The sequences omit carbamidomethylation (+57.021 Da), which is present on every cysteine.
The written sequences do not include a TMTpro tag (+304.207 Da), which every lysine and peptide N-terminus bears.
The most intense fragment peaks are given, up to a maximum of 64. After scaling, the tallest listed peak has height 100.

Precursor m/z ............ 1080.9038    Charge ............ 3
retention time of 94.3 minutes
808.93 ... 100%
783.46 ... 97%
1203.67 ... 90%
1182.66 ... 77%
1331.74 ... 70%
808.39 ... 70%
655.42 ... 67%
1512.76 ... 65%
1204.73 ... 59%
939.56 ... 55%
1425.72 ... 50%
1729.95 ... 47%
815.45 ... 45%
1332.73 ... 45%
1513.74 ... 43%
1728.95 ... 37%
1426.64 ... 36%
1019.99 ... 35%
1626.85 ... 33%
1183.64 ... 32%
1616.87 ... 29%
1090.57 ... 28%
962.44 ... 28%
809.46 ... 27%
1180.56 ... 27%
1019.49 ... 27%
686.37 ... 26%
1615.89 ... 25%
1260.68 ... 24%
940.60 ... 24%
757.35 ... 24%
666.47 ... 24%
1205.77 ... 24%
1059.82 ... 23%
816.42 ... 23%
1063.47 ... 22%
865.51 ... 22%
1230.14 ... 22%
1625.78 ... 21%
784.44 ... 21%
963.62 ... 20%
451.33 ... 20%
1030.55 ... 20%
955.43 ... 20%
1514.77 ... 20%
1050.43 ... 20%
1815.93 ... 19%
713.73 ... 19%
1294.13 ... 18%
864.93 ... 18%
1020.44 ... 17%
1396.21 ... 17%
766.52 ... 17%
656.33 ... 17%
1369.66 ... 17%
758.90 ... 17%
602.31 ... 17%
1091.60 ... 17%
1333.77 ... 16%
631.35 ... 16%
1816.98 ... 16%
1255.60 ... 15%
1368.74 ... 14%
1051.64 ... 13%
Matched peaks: 451.33 (y1 +K) | 655.42 (y3 +GM(ox)) | 783.46 (y4 +Q) | 939.56 (y6 +GV) | 1182.66 (y8 +DQ) | 1368.74 (y9 +W) | 1425.72 (y10 +G) | 1512.76 (y11 +S) | 1625.78 (y12 +I) | 955.43 (y15(2+) +GQV) | 1019.99 (y17(2+) +GA) | 686.37 (b4) | 815.45 (b5 +E) | 962.44 (b6 +F) | 1090.57 (b7 +Q) | 1203.67 (b8 +L) | 602.31 (b8(2+)) | 1260.68 (b9 +G) | 1331.74 (b10 +A) | 666.47 (b10(2+)) | 758.90 (b12(2+) +GQ) | 1615.89 (b13 +V) | 808.93 (b13(2+)) | 1728.95 (b14 +I) | 864.93 (b14(2+)) | 1815.93 (b15 +S) | 1180.56 (b20(2+)) | 1230.14 (b21(2+) +V) | 1294.13 (b22(2+) +Q) | 656.33 (y3 13C) | 784.44 (y4 13C) | 816.42 (b5 13C) | 940.60 (y6 13C) | 963.62 (b6 13C) | 1091.60 (b7 13C) | 1183.64 (y8 13C) | 1204.73 (b8 13C) | 1332.73 (b10 13C) | 1426.64 (y10 13C) | 1513.74 (y11 13C) | 1616.87 (b13 13C) | 1729.95 (b14 13C) | 1816.98 (b15 13C)
Sequence: GNPLEFQLGAGQVISGWDQGVQGM(ox)K
Confidence: 0.99
Bonds covered: 18 of 24 | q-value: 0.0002 | Protein: Peptidyl-prolyl cis-trans isomerase (KY5_1440c, A0A291Q4K1) | Position in protein: 60-84

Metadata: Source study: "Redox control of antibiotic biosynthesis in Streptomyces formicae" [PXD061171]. The sample under study is from Streptomyces formicae. Conditions of this sample: material: whole-cell biomass; medium: SFM agar; time: 5 days growth. The digestion used trypsin. Instrument: Orbitrap Eclipse (fragmentation by CID). Fragment tolerance: 0.5 m/z.